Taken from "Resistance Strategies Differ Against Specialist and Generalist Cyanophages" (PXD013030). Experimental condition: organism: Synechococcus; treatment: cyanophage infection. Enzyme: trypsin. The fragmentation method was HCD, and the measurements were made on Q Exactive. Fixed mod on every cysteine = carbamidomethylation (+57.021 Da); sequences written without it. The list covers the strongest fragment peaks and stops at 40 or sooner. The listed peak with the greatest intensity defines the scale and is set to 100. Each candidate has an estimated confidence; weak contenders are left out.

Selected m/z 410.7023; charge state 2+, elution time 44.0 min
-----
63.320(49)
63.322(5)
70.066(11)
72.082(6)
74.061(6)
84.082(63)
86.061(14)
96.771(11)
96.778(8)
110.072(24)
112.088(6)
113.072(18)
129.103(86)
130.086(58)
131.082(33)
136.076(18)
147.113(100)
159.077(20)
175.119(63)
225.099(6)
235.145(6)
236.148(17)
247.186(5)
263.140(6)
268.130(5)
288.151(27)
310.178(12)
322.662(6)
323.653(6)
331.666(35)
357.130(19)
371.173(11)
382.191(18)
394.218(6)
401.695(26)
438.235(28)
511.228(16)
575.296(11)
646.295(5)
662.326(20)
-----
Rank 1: GTSHGAYK - 99%
Theoretical neutral mass: 819.3875 Da | Share of listed intensity explained: 69% | Bonds covered: 6 of 7 | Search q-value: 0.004 | Precursor neutral mass: 819.390 Da | Stretches of unproven order: G5-A6
Identified fragments: 147.113 -> y1, 129.103 -> y1-H2O, 84.082 -> immonium K-NH3, 130.086 -> y1-NH3, 331.666 -> y6++, 131.082 -> a2, 438.235 -> y4, 288.151 -> y5++, 401.695 -> precursor-H2O++, 110.072 -> immonium H, 159.077 -> b2, 662.326 -> y6, 136.076 -> immonium Y, 382.191 -> y7++, 511.228 -> b6, 310.178 -> y2, 575.296 -> y5, 74.061 -> immonium T, 225.099 -> int(SH), 322.662 -> y6-H2O++